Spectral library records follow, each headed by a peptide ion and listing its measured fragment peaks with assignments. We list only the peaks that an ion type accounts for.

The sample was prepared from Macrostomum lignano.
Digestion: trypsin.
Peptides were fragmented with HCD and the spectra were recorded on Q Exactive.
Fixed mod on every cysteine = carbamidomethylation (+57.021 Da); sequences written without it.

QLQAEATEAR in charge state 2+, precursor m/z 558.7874
101.0715 61 a1
102.0552 10 immonium E
175.1191 59 y1
214.1551 72 a2
224.1400 61 b2-18
225.1235 35 b2-17
242.1494 19 b2
246.1562 67 y2
352.1984 12 b3-18
353.1829 85 b3-17
375.1986 14 y3
476.2463 34 y4
547.2847 63 y5
549.7807 21 precursor-18^2+
676.3249 60 y6
747.3641 100 y7
858.3960 42 y8-17
875.4214 86 y8
Est. probability: 0.99

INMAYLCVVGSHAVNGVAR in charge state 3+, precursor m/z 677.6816
104.0534 9 immonium M
110.0719 9 immonium H
133.0433 15 immonium C(cam)
136.0759 39 immonium Y
143.1182 9 internal AV-28
171.1129 7 internal AV
175.0906 6 internal MA-28
175.1190 13 y1
200.1398 9 a2
203.0850 8 internal MA
207.1129 8 internal AY-28
211.1083 22 b2-17
218.0959 8 internal NM-28
228.1346 100 b2
232.1116 16 internal CV-28
235.1081 12 internal AY
246.0907 19 internal NM
249.1601 12 internal YL-28
260.1067 12 internal CV
274.1217 15 internal LC
277.1550 8 internal YL
317.1279 20 internal NMA
342.1482 14 b3-17
348.1925 7 internal AYL
359.1750 24 b3
366.1489 15 internal MAY
373.1909 9 internal LCV
402.2464 7 y4
412.2302 8 y8^2+
437.1856 19 internal YLC
484.2578 8 y10^2+
516.2886 16 y5
533.7919 13 y11^2+
583.3264 6 y12^2+
615.3582 14 y6
663.3414 27 y13^2+
686.3953 23 y7
719.8837 15 y14^2+
801.4165 12 y15^2+
823.4547 19 y8
836.9315 7 y16^2+
902.4500 6 y17^2+
910.4876 17 y9
967.5081 69 y10
1066.5767 48 y11
1165.6439 19 y12
1325.6744 19 y13
Est. probability: 0.99

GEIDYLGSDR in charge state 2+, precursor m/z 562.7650
102.0556 11 immonium E
136.0760 85 immonium Y
159.0765 52 a2
175.1193 74 y1
187.0717 64 b2
201.1239 8 internal ID-28
229.1179 14 internal ID
300.1548 12 b3
415.1817 7 b4
434.1997 100 y4
547.2849 59 y5
710.3472 78 y6
825.3768 89 y7
938.4625 14 y8
Est. probability: 0.99